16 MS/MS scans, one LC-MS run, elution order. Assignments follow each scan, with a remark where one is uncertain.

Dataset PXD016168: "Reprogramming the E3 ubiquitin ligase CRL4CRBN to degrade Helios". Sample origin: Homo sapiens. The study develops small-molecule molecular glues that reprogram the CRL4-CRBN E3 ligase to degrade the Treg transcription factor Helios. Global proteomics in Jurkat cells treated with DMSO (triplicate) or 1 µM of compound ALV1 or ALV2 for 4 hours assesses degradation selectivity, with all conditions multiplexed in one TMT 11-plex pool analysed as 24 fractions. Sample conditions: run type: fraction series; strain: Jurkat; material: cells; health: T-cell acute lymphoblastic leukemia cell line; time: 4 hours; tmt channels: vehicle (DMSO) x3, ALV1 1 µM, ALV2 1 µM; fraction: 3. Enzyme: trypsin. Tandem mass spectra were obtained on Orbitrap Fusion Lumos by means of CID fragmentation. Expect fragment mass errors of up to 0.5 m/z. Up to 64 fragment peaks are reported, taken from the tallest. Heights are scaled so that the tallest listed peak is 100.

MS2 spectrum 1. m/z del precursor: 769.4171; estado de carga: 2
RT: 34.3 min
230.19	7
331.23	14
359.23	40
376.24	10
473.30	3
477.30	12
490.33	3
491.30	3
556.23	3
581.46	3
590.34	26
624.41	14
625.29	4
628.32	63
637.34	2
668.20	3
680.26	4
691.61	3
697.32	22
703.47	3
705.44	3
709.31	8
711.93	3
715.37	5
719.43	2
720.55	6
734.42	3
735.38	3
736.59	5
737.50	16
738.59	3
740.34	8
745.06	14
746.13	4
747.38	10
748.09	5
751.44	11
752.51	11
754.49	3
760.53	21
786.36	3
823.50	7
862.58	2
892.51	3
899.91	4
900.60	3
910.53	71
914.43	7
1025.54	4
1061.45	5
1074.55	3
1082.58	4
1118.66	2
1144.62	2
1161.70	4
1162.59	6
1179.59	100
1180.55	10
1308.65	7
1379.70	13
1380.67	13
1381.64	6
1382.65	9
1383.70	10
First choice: (tmt)-EPGDSAQFTK(tmt)
Match probability: 99%
PTMs: a TMT 6/10/11-plex tag on the N-terminus and a TMT 6/10/11-plex tag on K10
Formula: C62[13C]8H110N14[15N]2O22
Precursor error: +0.4 ppm
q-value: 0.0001
Organism: Homo sapiens
Stretches of unproven order: none
Labelled peaks:
1179.59	y9
910.53	y6
628.32	b4
359.23	b1
590.34	y9^2
697.32	b5-18
760.53	prec-18^2
331.23	a1
624.41	y3
477.30	y2
376.24	y1
1180.55	y9+i
823.50	y5
914.43	b7
1061.45	b8
715.37	b5
1025.54	y7
625.29	y3+i
1161.70	y9-18
1082.58	y8
786.36	b6
735.38	y4-17
734.42	y4-18
892.51	y6-18
1144.62	b9-18

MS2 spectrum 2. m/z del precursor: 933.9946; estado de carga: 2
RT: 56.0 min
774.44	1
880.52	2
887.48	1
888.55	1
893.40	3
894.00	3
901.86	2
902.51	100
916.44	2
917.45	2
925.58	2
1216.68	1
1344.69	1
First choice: (tmt)-DNTTLLTQVQTTM(ox)R
Match probability: 60%
Competing matches: none of these, 40%
Labelled peaks:
774.44	b5

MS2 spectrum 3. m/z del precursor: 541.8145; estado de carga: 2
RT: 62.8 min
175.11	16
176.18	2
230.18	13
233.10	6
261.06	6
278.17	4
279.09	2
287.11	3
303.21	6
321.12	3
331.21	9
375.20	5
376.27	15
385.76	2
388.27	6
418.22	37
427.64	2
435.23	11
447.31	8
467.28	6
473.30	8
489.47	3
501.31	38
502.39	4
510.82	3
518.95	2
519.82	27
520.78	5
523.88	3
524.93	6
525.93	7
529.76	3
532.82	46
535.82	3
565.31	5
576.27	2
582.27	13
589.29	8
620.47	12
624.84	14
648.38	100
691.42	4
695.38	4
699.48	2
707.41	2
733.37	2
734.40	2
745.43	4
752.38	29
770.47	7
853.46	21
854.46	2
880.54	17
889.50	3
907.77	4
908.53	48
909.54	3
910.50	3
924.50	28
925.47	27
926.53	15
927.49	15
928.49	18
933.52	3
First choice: (tmt)-TGIFPYR
Match probability: 99%
PTMs: a TMT 6/10/11-plex tag on the N-terminus
Formula: C49[13C]4H80N11[15N]O12
Precursor error: +2.0 ppm
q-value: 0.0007
Organism: Homo sapiens
Stretches of unproven order: none
Labelled peaks:
648.38	b4
908.53	b6
532.82	prec-18^2
501.31	b3
418.22	y3-17
752.38	y6
880.54	a6
175.11	y1
582.27	y4
435.23	y3
331.21	b1
473.30	a3
388.27	b2
303.21	a1
565.31	y4-17
502.39	b3+i
695.38	y5
745.43	b5
321.12	y2-17
909.54	b6+i

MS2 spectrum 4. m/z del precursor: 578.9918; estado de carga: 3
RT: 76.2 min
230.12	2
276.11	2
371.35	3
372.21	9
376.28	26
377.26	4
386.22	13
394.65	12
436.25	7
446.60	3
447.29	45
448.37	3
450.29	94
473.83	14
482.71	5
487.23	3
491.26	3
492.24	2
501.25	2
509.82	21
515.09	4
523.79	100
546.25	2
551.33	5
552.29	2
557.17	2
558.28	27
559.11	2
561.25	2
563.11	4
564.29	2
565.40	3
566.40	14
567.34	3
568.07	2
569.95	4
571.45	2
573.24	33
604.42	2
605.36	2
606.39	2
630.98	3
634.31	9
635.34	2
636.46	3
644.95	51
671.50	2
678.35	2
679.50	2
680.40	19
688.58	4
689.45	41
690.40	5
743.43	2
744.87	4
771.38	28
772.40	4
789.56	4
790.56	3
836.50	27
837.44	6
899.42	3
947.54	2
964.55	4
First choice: (tmt)-EQFHQFLEAK(tmt)
Match probability: 99%
PTMs: a TMT 6/10/11-plex tag on the N-terminus and a TMT 6/10/11-plex tag on K10
Formula: C75[13C]8H125N17[15N]2O21
Precursor error: +1.7 ppm
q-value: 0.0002
Organism: Homo sapiens
Stretches of unproven order: E1-Q2, L7-E8
Labelled peaks:
523.79	b6^2
450.29	b5^2
644.95	b8^2
447.29	y2
689.45	y4
573.24	prec-18^3
771.38	b4
836.50	y5
558.28	y3-18
376.28	y1
473.83	y6-18^2
386.22	b4^2
634.31	b3
837.44	y5+i
551.33	y7^2
690.40	y4+i
482.71	y6^2
377.26	y1+i
964.55	y6
772.40	b4+i
487.23	b2
448.37	y2+i
899.42	b5
559.11	y3-18+i
606.39	a3
947.54	y6-17
635.34	b3+i

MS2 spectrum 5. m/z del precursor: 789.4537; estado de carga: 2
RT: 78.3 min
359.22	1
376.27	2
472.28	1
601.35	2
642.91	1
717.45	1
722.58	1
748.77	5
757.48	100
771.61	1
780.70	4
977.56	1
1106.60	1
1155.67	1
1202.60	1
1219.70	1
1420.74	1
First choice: (tmt)-EIEM(ox)LNNLK(tmt)
Match probability: 90%
PTMs: a TMT 6/10/11-plex tag on the N-terminus, oxidation on M4 and a TMT 6/10/11-plex tag on K9
Formula: C63[13C]8H122N14[15N]2O21S
Precursor error: +1.8 ppm
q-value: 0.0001
Organism: Homo sapiens
Stretches of unproven order: E1-E3, M4-L8
Labelled peaks:
780.70	prec-18^2
601.35	b3
376.27	y1

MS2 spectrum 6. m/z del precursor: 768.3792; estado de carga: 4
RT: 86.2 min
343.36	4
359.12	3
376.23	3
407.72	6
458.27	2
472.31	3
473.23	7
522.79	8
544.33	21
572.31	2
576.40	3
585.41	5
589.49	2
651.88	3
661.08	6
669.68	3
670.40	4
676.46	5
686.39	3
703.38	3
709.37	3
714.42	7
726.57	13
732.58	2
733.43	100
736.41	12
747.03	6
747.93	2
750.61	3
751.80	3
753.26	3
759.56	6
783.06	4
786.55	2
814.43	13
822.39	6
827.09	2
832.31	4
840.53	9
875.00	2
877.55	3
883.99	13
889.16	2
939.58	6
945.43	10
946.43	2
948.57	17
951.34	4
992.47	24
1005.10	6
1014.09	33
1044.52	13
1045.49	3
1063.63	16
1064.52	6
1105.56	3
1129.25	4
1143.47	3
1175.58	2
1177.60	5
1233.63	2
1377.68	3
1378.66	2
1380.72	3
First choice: (tmt)-LDNNQMVMESDILQEDHHTSQK(tmt)
Match probability: 99%
PTMs: a TMT 6/10/11-plex tag on the N-terminus and a TMT 6/10/11-plex tag on K22
Formula: C122[13C]8H210N34[15N]2O45S2
Precursor error: -0.8 ppm
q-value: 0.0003
Organism: Homo sapiens
Stretches of unproven order: L13-Q21
Labelled peaks:
1014.09	y15^2
544.33	a3
948.57	y14^2 or y6-18
1063.63	y16^2 or y7-18
883.99	y13^2
814.43	b5
1044.52	b7
726.57	y10^2
945.43	b6
840.53	y12^2
343.36	b1
783.06	y11^2
1129.25	y17^2
1045.49	b7+i
376.23	y1
686.39	b4
458.27	b2
1175.58	b8
572.31	b3
946.43	b6+i

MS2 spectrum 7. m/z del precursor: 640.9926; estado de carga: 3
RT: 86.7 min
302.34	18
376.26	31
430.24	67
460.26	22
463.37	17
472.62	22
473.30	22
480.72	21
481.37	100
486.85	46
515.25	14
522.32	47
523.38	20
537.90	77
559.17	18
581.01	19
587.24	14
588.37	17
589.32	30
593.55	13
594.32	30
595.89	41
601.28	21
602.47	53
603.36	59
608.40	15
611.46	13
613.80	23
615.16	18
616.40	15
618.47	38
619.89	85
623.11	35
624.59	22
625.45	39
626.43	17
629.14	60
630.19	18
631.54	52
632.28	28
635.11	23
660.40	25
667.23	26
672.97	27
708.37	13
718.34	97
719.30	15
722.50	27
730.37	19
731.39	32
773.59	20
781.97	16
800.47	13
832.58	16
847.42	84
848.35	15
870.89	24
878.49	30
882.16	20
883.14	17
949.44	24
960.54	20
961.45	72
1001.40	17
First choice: (tmt)-M(ox)VIENELEDPAIM(ox)R
Match probability: 90%
PTMs: a TMT 6/10/11-plex tag on the N-terminus, oxidation on M1 and oxidation on M13
Formula: C78[13C]4H138N19[15N]O28S2
Precursor error: +1.3 ppm
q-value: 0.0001
Organism: Homo sapiens
Stretches of unproven order: M1-I3, E4-E6, E8-D9, A11-I12, M13-R14
Labelled peaks:
718.34	y6 or b4
847.42	y7
537.90	b7^2
961.45	b6
603.36	y5
602.47	b8^2 or y10^2
589.32	b3
635.11	prec-18^3
480.72	y8^2
960.54	y8
302.34	y5^2
848.35	y7+i
800.47	b12^2
708.37	b10^2

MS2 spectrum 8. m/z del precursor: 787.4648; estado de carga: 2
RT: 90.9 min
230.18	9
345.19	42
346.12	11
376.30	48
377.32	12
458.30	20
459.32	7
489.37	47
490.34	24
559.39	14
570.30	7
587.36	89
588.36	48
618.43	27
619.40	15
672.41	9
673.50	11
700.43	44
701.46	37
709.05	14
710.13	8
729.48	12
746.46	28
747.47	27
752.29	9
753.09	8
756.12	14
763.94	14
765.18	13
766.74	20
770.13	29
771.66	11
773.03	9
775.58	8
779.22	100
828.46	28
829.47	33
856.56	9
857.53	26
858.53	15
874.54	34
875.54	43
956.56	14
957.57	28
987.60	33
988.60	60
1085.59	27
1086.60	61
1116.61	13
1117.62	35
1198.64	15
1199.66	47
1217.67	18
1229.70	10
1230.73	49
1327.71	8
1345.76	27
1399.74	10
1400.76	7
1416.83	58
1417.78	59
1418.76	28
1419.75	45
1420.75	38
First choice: (tmt)-DLEIQQELK(tmt)
Match probability: 99%
PTMs: a TMT 6/10/11-plex tag on the N-terminus and a TMT 6/10/11-plex tag on K9
Formula: C64[13C]8H122N14[15N]2O22
Precursor error: +1.4 ppm
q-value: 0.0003
Organism: Homo sapiens
Stretches of unproven order: none
Labelled peaks:
587.36	b3
376.30	y1
489.37	y2
700.43	b4
345.19	b1
874.54	y5
987.60	y6
746.46	y4
828.46	b5
1085.59	b7
618.43	y3
857.53	y5-17
458.30	b2
858.53	y5-17+i
1198.64	b8
956.56	b6
559.39	a3
1116.61	y7
377.32	y1+i
729.48	y4-17
1229.70	y8
672.41	a4
856.56	y5-18
570.30	b3-17
459.32	b2+i

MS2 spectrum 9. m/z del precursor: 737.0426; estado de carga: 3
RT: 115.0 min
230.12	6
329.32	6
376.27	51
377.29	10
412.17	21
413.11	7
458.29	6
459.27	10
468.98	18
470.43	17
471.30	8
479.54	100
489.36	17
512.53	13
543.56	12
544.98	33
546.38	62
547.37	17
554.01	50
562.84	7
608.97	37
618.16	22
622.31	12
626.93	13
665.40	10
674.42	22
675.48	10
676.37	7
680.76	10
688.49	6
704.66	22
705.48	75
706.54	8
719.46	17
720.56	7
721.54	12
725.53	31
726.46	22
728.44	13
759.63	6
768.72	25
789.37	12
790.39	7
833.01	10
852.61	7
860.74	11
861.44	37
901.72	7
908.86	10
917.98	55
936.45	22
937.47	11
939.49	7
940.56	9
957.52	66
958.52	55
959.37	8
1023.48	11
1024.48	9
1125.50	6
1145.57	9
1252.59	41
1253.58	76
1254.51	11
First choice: (tmt)-EWEDFSTQPDAQGLK(tmt)
Match probability: 99%
PTMs: a TMT 6/10/11-plex tag on the N-terminus and a TMT 6/10/11-plex tag on K15
Formula: C93[13C]8H151N21[15N]2O32
Precursor error: -2.0 ppm
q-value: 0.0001
Organism: Homo sapiens
Stretches of unproven order: E1-W2, E3-D4, P9-A11
Labelled peaks:
479.54	y7^2
957.52	y7
546.38	y3
376.27	y1
554.01	b7-18^2
1252.59	b8
768.72	y12^2 or b11^2
936.45	b5
674.42	y4
470.43	y7-18^2
489.36	y2
547.37	y3+i
728.44	y5-17
626.93	b8^2
789.37	b4
543.56	y8^2
937.47	b5+i
1023.48	b6
377.29	y1+i
833.01	y13^2
940.56	y7-17
562.84	b7^2
790.39	b4+i
939.49	y7-18

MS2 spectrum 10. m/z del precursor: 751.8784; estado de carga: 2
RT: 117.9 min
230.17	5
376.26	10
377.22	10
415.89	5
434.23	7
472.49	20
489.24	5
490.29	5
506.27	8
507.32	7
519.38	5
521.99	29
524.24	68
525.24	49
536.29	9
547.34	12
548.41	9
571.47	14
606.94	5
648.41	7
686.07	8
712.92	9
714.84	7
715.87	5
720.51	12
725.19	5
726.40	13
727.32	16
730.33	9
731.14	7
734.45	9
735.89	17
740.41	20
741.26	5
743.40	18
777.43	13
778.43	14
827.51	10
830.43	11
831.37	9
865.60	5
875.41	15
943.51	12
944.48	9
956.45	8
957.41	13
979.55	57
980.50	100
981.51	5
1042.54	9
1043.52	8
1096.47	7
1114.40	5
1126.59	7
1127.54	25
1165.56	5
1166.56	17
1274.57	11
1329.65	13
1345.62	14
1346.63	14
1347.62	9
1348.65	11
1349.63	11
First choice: (tmt)-FGITESDWYR
Match probability: 99%
PTMs: a TMT 6/10/11-plex tag on the N-terminus
Formula: C67[13C]4H100N15[15N]O20
Precursor error: +1.2 ppm
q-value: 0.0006
Organism: Homo sapiens
Stretches of unproven order: S6-D7, Y9-R10
Labelled peaks:
524.24	y3
979.55	b7
777.43	b5
726.40	y5
547.34	b3
377.22	b1
506.27	y3-18
956.45	y7
1126.59	y9
434.23	b2
648.41	b4
519.38	a3
1165.56	b8

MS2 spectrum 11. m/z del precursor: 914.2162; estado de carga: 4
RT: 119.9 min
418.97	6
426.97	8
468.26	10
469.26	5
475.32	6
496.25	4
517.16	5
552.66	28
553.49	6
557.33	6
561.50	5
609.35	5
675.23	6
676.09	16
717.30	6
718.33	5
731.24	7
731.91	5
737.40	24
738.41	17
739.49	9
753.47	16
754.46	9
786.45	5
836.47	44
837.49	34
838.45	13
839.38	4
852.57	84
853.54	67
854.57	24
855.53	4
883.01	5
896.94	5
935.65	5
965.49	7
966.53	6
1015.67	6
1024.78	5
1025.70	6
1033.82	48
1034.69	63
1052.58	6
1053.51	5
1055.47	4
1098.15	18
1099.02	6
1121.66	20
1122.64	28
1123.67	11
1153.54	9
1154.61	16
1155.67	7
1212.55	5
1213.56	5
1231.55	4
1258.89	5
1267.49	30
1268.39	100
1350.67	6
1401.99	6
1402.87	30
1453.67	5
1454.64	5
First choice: (tmt)-TPEPVVPTAPELQPSTSTDQPVTSEPTYQATR
Match probability: 90%
PTMs: a TMT 6/10/11-plex tag on the N-terminus
Formula: C156[13C]4H254N39[15N]O57
Precursor error: +1.3 ppm
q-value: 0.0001
Organism: Homo sapiens
Stretches of unproven order: T1-E3, P4-V5, P7-A9, P10-Q13, P14-V22, P26-Y28, Q29-R32
Labelled peaks:
852.57	b6
1033.82	y19^2
836.47	y7
1267.49	y23^2
1121.66	b9
753.47	b5
754.46	b5+i
1153.54	y10
965.49	y8
1052.58	y9
557.33	b3
475.32	y4

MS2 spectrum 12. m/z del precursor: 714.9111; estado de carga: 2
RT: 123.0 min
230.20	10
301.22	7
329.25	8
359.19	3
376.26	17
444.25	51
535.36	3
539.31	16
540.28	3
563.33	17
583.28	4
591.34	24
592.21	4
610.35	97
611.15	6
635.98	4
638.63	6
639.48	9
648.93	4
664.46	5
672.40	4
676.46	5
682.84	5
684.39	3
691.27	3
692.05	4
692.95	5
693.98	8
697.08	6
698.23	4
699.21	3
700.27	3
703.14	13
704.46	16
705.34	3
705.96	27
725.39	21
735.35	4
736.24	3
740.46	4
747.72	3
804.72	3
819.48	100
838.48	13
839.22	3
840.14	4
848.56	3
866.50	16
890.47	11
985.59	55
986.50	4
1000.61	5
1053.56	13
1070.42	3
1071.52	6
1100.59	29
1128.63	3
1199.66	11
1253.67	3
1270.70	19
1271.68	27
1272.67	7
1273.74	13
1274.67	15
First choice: (tmt)-VDFIDAYK(tmt)
Match probability: 99%
PTMs: a TMT 6/10/11-plex tag on the N-terminus and a TMT 6/10/11-plex tag on K8
Formula: C62[13C]8H107N11[15N]2O18
Precursor error: +0.7 ppm
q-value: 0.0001
Organism: Homo sapiens
Stretches of unproven order: none
Labelled peaks:
819.48	b5
610.35	y3
985.59	y6
444.25	b2
1100.59	y7
705.96	prec-18^2
591.34	b3
725.39	y4
563.33	a3
376.26	y1
539.31	y2
704.46	b4
1053.56	b7
838.48	y5
890.47	b6
329.25	b1
301.22	a1
611.15	y3+i
676.46	a4
986.50	y6+i
592.21	b3+i
540.28	y2+i
359.19	y1-17
705.34	b4+i

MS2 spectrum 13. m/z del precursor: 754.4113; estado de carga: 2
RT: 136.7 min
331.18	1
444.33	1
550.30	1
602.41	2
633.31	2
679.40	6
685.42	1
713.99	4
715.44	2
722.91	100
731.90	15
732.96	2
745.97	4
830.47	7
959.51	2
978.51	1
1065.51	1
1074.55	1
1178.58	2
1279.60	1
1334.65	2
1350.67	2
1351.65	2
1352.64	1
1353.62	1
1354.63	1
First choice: (tmt)-TLWENLSM(ox)IR
Match probability: 60%
Competing matches: none of these, 40%
Labelled peaks:
602.41	a3

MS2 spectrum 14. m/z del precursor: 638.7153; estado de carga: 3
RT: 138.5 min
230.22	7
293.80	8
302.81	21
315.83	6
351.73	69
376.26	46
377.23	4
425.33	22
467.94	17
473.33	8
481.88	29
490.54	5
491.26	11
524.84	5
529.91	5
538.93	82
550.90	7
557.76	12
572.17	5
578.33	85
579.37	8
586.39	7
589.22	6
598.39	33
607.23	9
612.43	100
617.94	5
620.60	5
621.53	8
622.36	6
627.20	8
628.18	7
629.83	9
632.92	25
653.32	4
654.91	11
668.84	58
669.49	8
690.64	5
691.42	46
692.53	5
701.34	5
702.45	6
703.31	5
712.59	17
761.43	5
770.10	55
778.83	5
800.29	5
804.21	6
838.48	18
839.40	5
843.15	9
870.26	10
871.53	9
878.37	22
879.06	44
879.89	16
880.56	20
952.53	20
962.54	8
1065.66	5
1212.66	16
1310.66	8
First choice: (tmt)-K(tmt)DFINFISDK(tmt)
Match probability: 99%
PTMs: a TMT 6/10/11-plex tag on the N-terminus, a TMT 6/10/11-plex tag on K1 and a TMT 6/10/11-plex tag on K10
Formula: C81[13C]12H147N16[15N]3O23
Precursor error: +0.5 ppm
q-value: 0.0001
Organism: Homo sapiens
Stretches of unproven order: K1-D2
Labelled peaks:
612.43	b6^2
578.33	y3
538.93	b5^2
351.73	b2^2
668.84	b7^2
770.10	b9^2
376.26	y1
691.42	y4
481.88	b4^2
632.92	prec-18^3
425.33	b3^2
952.53	y6
838.48	y5
467.94	y6-18^2
712.59	b8^2
1212.66	y8
491.26	y2
607.23	y8^2
579.37	y3+i
1310.66	y9-17
473.33	y2-18
962.54	b4
702.45	b2
692.53	y4+i
529.91	b5-18^2
1065.66	y7
839.40	y5+i
377.23	y1+i

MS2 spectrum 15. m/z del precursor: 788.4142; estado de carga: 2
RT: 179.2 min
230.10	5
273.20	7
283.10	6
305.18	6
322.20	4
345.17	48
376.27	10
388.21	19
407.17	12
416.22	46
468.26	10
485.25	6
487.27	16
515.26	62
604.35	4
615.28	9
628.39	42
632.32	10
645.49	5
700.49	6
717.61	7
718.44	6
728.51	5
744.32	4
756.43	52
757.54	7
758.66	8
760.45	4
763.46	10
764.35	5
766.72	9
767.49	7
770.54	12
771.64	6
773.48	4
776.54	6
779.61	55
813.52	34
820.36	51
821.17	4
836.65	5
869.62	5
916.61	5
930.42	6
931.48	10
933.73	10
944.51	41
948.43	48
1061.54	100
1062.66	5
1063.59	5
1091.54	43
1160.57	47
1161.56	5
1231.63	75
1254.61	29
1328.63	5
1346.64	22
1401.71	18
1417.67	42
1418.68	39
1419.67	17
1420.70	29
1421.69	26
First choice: (tmt)-DAVLQGMFYFR
Match probability: 99%
PTMs: a TMT 6/10/11-plex tag on the N-terminus
Formula: C71[13C]4H111N16[15N]O18S
Precursor error: +1.3 ppm
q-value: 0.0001
Organism: Homo sapiens
Stretches of unproven order: none
Labelled peaks:
1061.54	y8
1231.63	y10
515.26	b3
779.61	prec-18^2
756.43	b5
820.36	y6
345.17	b1
948.43	y7
1160.57	y9
416.22	b2
1091.54	b8
628.39	b4
944.51	b7
813.52	b6
1254.61	b9
388.21	a2
1401.71	b10
487.27	a3
763.46	y5
468.26	y3-17
931.48	y7-17
632.32	y4
615.28	y4-17
757.54	b5+i
485.25	y3
305.18	y2-17
930.42	y7-18
728.51	a5
1161.56	y9+i
764.35	y5+i
1063.59	a8
1062.66	y8+i
821.17	y6+i
322.20	y2

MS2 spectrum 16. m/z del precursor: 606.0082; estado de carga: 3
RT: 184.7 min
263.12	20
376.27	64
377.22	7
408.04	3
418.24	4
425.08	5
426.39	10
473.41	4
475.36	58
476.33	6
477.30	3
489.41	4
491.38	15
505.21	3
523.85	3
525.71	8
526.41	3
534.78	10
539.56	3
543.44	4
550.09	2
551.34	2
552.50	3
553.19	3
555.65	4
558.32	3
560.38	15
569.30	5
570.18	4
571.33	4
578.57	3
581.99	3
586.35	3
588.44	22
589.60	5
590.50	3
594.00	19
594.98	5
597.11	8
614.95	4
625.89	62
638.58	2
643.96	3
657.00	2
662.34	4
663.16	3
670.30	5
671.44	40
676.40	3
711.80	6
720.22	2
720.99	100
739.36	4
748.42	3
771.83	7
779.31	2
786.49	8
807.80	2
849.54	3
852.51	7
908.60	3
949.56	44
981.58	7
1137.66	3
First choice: (tmt)-FQSFIESC(cam)LVK(tmt)
Match probability: 99%
PTMs: a TMT 6/10/11-plex tag on the N-terminus, carbamidomethylation on C8 and a TMT 6/10/11-plex tag on K11
Formula: C78[13C]8H136N16[15N]2O22S
Precursor error: +1.2 ppm
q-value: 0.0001
Organism: Homo sapiens
Stretches of unproven order: F1-F4
Labelled peaks:
376.27	y1
475.36	y2
671.44	b9^2
588.44	y3
491.38	b6^2
534.78	b7^2
852.51	b5
981.58	b6
476.33	y2+i
589.60	y3+i
739.36	b4
748.42	y4